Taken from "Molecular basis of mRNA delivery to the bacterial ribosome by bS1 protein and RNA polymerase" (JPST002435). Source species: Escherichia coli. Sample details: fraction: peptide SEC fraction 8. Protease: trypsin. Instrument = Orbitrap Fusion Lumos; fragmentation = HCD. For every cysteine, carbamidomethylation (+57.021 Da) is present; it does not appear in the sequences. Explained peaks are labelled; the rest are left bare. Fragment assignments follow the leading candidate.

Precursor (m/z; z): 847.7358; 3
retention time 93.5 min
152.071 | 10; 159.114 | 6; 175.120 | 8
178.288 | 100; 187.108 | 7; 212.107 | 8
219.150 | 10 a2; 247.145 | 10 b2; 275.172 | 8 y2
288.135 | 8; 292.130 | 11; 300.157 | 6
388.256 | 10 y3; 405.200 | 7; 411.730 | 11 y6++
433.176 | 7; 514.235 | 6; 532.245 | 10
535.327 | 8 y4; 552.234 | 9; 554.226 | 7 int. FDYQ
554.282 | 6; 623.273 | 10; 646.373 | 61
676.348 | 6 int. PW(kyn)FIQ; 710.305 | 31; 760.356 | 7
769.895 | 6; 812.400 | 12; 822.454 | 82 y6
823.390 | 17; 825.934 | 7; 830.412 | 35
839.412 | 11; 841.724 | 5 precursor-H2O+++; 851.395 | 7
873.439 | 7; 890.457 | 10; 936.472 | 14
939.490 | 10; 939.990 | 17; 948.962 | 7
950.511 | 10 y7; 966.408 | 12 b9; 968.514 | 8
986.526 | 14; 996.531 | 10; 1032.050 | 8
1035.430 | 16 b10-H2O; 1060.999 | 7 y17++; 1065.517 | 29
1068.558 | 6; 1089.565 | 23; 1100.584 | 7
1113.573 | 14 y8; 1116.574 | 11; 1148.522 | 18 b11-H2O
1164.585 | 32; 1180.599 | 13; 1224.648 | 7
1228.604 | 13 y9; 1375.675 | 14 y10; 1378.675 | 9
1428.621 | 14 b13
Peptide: VFSSTEDAESIFDYQPW(kyn)FIQK
Conf.: 90%
Calculated monoisotopic mass: 2540.1747 Da | Mass error: +4.3 ppm | Matched intensity: 30% | Bonds covered: 11 of 20 | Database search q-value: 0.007 | Protein: Ribosome maturation factor RimM (rimM, P0A7X8) | Precursor neutral mass: 2540.186 Da | Residues the ladder does not order: V1-F2, T5-E9, S10-I11, P16-W17, Q20-K21